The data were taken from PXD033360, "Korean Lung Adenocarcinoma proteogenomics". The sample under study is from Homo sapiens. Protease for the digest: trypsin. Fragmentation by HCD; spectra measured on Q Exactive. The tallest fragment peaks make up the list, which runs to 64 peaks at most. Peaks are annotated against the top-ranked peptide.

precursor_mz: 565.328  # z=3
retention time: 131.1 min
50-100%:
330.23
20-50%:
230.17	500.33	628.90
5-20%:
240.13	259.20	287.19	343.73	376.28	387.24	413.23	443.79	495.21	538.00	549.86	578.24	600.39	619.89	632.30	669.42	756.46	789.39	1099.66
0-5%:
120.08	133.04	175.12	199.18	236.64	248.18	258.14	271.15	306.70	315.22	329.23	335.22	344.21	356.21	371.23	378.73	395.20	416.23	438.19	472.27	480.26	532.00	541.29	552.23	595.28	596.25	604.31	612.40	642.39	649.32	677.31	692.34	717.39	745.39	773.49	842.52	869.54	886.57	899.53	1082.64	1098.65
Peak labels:
| m/z | ion |
|---|---|
| 376.28 | y1 +K[+229.1629] |
| 315.22 | y3²⁺ +PR |
| 343.73 | y4²⁺ +G |
| 773.49 | y5 +S |
| 387.24 | y5²⁺ |
| 886.57 | y6 +L |
| 443.79 | y6²⁺ |
| 500.33 | y7²⁺ +L |
| 549.86 | y8²⁺ +V |
| 600.39 | y9²⁺ +T |
| 628.90 | y10²⁺ +G |
| 287.19 | b1 +[+229.1629]-G |
| 438.19 | b2 +C[+47.9847] |
| 495.21 | b3 +G |
| 596.25 | b4 +T |
| 612.40 | y3-NH3 |
| 306.70 | y3-NH3²⁺ |
| 669.42 | y4-NH3 |
| 335.22 | y4-NH3²⁺ |
| 756.46 | y5-NH3 |
| 378.73 | y5-NH3²⁺ |
| 869.54 | y6-NH3 |
| 619.89 | y10-H2O²⁺ |
| 578.24 | b4-H2O |
| 677.31 | b5-H2O |
| 259.20 | a1 |
| 240.13 | internal GTV-H2O |
| 258.14 | internal GTV |
| 371.23 | internal GTVL |
| 230.17 | tag ion |
First choice: [+229.1629]-GC[+47.9847]GTVLLSGPRK[+229.1629]
Confidence in the match: fairly high, 90%
Mods: a TMT 6/10/11-plex tag on the N-terminus, trioxidation on C2 and a TMT 6/10/11-plex tag on K12 | Monoisotopic mass: 1692.9598 Da | Cleavages seen: 10 of 11 | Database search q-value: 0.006 | Source protein: Large ribosomal subunit protein eL18 (RPL18, Q07020) | Protein positions: 133-144 | Taxon: Homo sapiens | Observed mass: 1692.962 Da | Stretches of unproven order: P10-R11